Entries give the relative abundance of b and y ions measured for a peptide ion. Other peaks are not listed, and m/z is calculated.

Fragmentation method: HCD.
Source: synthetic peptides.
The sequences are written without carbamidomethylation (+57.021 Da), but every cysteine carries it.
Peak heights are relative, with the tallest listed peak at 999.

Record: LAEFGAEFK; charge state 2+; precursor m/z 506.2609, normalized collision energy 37
185.128, 999 = b2
294.181, 977 = y2
551.282, 693 = y5
698.351, 624 = y6
827.393, 468 = y7
898.430, 459 = y8
147.113, 279 = y1
423.224, 235 = y3
494.261, 179 = y4
314.171, 135 = b3
349.679, 21 = y6(2+)

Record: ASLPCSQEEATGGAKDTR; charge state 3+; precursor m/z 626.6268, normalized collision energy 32
803.860, 999 = y15(2+)
276.167, 659 = y2
675.318, 227 = y13(2+)
755.334, 226 = y14(2+)
704.369, 135 = y7
876.453, 89 = y9
159.076, 74 = b2
1005.496, 71 = y10
1134.539, 57 = y11
1349.629, 56 = y13
647.347, 46 = y6
175.119, 40 = y1
860.402, 40 = y16(2+)
391.194, 37 = y3
567.773, 36 = y11(2+)
403.212, 36 = y8(2+)
519.289, 30 = y4
631.802, 29 = y12(2+)
352.688, 28 = y7(2+)
438.730, 27 = y9(2+)
503.252, 25 = y10(2+)
1262.597, 17 = y12
590.326, 16 = y5
324.177, 13 = y6(2+)
272.160, 11 = b3
852.381, 10 = b17(2+)

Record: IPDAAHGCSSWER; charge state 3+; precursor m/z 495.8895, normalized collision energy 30
686.789, 999 = y12(2+)
638.262, 424 = y11(2+)
881.357, 292 = y7
509.712, 230 = y8(2+)
580.749, 213 = y10(2+)
1018.416, 108 = y8
664.305, 86 = y5
545.230, 53 = y9(2+)
824.336, 48 = y6
175.119, 47 = y1
577.273, 33 = y4
490.241, 27 = y3
1089.453, 18 = y9
304.162, 9 = y2
211.144, 9 = b2
1160.490, 6 = y10

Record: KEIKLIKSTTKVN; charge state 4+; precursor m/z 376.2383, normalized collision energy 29
133.061, 999 = y1
649.352, 978 = y6
461.272, 822 = y4
360.224, 680 = y3
389.227, 670 = y7(2+)
371.229, 587 = b3
562.320, 406 = y5
445.769, 371 = y8(2+)
777.446, 351 = y7
566.358, 341 = y10(2+)
502.311, 303 = y9(2+)
258.145, 269 = b2
571.861, 233 = b10(2+)
458.617, 229 = y12(3+)
232.129, 192 = y2

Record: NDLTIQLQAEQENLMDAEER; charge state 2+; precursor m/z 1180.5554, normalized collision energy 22
1434.617, 999 = y12
1803.818, 810 = y15
1562.675, 747 = y13
1675.759, 559 = y14
1363.579, 550 = y11
1234.537, 526 = y10
619.268, 457 = y5
977.436, 437 = y8
750.309, 413 = y6
798.436, 401 = b7
504.241, 360 = y4
1126.574, 330 = b10
1106.478, 329 = y9
444.209, 307 = b4
685.352, 284 = b6
1610.802, 284 = b14
304.162, 269 = y2
926.494, 267 = b8
997.531, 266 = b9
433.204, 235 = y3
175.119, 224 = y1
343.161, 214 = b3
1383.675, 191 = b12
902.413, 188 = y15(2+)
1066.020, 136 = y18(2+)
863.393, 112 = y7